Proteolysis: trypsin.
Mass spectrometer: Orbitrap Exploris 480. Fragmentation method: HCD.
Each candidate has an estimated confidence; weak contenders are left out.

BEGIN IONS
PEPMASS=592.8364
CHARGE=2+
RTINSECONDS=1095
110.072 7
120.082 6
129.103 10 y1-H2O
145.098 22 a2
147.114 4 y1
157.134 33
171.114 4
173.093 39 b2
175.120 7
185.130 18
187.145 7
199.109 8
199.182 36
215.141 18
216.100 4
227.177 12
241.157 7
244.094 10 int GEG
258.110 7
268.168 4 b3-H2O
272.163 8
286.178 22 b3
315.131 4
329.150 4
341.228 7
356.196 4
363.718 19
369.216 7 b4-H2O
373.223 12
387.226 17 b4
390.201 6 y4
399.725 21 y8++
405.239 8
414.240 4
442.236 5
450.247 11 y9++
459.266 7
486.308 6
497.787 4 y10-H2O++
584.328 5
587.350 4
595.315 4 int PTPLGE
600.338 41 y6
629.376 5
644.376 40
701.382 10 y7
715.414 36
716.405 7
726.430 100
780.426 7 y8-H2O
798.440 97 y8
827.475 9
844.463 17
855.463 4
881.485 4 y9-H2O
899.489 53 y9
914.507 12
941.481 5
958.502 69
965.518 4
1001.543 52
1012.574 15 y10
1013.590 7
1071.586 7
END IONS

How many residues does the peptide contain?
It contains 12 residues.

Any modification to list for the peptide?
No, there is none to report.

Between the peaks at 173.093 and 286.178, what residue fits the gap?
The observed gap, 113.085, agrees with the residue mass of leucine or isoleucine (L/I), 113.084.

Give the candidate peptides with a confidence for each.
- TAITPTPLGEGK, very strong, 99%

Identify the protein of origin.
Formate--tetrahydrofolate ligase (fhs, A0A6N7ITA8, Desulfofundulus thermobenzoicus), residues 68 to 79 (other genes whose proteins hold it: 1).

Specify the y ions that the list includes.
y1, y4, y6, y7, y8, y9 and y10.

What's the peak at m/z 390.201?
At m/z 390.201: y4, corresponding to the last 4 residues (GEGK), charge 1+.

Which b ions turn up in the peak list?
b2, b3 and b4.